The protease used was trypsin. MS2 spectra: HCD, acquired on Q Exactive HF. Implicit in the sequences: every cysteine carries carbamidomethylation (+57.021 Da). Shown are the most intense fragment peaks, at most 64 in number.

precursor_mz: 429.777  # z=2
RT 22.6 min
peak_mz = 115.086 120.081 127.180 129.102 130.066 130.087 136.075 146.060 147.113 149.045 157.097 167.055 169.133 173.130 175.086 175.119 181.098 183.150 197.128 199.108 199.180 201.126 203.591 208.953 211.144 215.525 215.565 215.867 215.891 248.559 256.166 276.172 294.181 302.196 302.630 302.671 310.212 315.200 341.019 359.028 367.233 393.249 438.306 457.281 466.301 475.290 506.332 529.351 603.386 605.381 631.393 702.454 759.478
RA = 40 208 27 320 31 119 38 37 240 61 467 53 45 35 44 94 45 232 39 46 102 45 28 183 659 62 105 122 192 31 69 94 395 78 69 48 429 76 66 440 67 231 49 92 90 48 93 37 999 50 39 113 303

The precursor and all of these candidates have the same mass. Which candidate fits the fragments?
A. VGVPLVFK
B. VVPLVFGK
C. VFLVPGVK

Which one? A, VGVPLVFK. Series b and y, matched ions: 11 for A, 2 for B and 2 for C.

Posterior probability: 0.99
Assignments:
120.081 → immonium F
129.102 → a(2)
130.087 → y(1)-NH3
147.113 → y(1)
157.097 → b(2)
169.133 → int(VP-CO)
183.150 → int(PL-CO)
197.128 → int(VP)
211.144 → int(PL)
256.166 → b(3)
276.172 → y(2)-H2O
294.181 → y(2)
302.196 → y(5)(2+)
310.212 → int(VPL)
367.233 → int(GVPL)
393.249 → y(3)
438.306 → a(5)
457.281 → int(PLVF)
466.301 → b(5)
506.332 → y(4)
603.386 → y(5)
702.454 → y(6)
759.478 → y(7)